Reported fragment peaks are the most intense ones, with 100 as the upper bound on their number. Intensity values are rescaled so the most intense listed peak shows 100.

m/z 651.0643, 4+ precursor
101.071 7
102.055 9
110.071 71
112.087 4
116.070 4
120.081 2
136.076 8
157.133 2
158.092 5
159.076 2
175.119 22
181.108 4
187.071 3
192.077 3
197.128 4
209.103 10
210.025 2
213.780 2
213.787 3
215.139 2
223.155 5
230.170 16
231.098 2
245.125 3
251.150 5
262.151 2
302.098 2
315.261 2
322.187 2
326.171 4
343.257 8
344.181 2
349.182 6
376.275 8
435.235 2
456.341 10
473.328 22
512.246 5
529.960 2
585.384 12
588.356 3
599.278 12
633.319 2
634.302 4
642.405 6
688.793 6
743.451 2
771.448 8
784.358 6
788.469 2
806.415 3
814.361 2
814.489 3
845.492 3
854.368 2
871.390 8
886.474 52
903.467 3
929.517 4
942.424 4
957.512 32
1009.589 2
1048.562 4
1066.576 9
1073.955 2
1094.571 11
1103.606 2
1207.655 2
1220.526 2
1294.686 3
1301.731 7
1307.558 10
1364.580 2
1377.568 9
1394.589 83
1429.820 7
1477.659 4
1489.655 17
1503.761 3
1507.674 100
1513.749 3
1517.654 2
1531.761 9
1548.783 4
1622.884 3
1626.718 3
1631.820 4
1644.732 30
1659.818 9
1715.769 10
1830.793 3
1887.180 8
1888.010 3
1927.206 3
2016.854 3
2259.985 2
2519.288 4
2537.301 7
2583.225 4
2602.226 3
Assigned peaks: -
Sequences that fit: no confident match
Observed mass: 2600.228 Da

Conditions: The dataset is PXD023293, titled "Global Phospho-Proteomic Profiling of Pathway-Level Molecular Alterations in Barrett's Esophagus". Origin (species): Homo sapiens. Protease used: trypsin. The mass spectrometer used for acquisition was Q Exactive HF-X. Charge deconvolution was applied to those fragments whose charge was readable.